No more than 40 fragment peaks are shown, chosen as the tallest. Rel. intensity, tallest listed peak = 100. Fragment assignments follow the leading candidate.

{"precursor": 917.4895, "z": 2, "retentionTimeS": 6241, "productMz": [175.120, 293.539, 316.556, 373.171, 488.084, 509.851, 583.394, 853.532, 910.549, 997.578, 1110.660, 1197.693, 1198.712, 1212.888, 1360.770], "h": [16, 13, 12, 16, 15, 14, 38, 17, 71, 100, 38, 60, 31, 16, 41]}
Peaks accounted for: y1+ +R = 175.120, y5+ = 583.394, y9+ = 853.532, y10+ +G = 910.549, y11+ +S = 997.578, y12+ +L = 1110.660, y13+ +S = 1197.693, y14+ +Y = 1360.770, b4+ = 373.171
Candidate: SGLDTYSLSGGGGVPVLVR
Est. probability: 99%
Elemental formula: C80H132N22O27
Precursor mass error: +0.7 ppm
Matched intensity: 80%
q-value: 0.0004
Neutral mass: 1832.964 Da
Cleavage: one end was not made by the enzyme

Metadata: This sample is of Mus musculus origin. Proteins were digested with trypsin. Recorded with HCD fragmentation (instrument: Orbitrap Exploris 480).